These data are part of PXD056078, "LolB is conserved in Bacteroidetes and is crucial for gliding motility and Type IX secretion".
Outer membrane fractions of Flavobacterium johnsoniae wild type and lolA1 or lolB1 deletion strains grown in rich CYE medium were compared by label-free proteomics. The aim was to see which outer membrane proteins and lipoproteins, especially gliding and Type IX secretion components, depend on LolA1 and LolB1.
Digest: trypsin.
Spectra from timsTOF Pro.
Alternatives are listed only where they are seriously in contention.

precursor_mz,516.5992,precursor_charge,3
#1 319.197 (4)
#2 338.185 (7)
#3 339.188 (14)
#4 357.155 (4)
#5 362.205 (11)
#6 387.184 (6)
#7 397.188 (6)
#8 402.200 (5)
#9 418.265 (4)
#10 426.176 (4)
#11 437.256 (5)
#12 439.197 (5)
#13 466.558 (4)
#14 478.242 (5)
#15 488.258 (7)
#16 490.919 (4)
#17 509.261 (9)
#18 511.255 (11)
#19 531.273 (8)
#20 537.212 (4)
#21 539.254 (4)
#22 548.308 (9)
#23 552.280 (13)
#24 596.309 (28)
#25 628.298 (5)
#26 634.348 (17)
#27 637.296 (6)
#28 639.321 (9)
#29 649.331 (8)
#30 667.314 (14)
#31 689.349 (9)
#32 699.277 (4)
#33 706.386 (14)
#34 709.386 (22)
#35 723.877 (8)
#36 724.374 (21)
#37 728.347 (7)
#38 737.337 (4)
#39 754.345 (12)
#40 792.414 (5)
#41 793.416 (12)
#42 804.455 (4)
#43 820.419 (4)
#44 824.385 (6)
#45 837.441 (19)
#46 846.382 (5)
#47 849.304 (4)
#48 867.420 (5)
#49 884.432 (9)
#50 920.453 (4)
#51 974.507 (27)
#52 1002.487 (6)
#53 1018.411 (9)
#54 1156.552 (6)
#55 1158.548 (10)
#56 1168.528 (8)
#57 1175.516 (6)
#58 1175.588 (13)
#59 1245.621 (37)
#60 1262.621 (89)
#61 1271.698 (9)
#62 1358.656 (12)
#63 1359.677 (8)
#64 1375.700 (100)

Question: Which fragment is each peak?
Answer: 362.21 y4, 596.31 y6 +SF, 709.39 y7 +L, 837.44 y8 +Q, 974.51 y9 +H, 531.27 y10++ +S, 1175.59 y11 +N, 1262.62 y12 +S, 1375.70 y13 +I, 723.88 y14++ +A, 820.42 y8-NH3, 1158.55 y11-NH3, 1358.66 y13-NH3, 511.26 b10-H2O++, 628.30 b12-H2O++, 402.20 int. ISNS, 426.18 int. SNSH

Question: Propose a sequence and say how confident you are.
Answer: TAISNSHQLSFSGAK
Probability correct: 0.99
Apparently also in the isolation window: LSHVDMASASEVTAK/3 at m/z 515.92, with 319.20 y3, 338.19 b3, 418.27 y4, 552.28 b5, 792.41 y8